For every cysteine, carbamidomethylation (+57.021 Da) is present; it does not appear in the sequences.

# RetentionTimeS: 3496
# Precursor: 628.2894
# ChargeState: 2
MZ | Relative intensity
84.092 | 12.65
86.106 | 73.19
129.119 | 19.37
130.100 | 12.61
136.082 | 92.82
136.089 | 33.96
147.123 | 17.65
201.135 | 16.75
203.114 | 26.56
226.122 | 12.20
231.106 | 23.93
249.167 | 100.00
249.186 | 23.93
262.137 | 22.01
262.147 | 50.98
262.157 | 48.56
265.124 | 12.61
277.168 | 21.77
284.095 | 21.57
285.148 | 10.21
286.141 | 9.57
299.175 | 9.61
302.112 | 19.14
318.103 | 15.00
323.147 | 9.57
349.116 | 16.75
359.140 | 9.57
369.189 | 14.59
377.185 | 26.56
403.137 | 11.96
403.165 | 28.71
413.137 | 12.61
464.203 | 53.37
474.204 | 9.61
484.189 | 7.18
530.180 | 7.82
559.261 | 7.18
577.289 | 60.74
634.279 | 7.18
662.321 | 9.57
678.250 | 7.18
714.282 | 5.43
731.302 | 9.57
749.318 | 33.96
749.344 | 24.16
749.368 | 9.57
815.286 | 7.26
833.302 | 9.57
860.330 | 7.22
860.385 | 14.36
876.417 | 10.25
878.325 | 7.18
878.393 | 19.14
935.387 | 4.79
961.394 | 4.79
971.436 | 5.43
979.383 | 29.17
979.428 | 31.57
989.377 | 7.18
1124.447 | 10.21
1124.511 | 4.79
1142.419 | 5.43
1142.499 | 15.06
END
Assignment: LYTEGDLSDDK
Confidence: 99%
Modifications: none
Calculated monoisotopic mass: 1254.5616 Da
Precursor mass error: +2.1 ppm
Bonds covered: 7 of 10
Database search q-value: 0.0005
Observed mass: 1254.564 Da
Order not fixed by the main ion series: G5-D6, S8-D9, D10-K11
Assigned peaks:
- y_2, 262.137
- y_4, 464.203
- y_5, 577.289
- y_7, 749.344
- y_8, 878.393
- y_9, 979.428
- y_10, 1142.499
- y_8-H2O, 860.385

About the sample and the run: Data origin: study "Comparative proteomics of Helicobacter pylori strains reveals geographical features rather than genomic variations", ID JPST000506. Sample conditions: organism: Helicobacter pylori. Digestion of the proteins employed trypsin.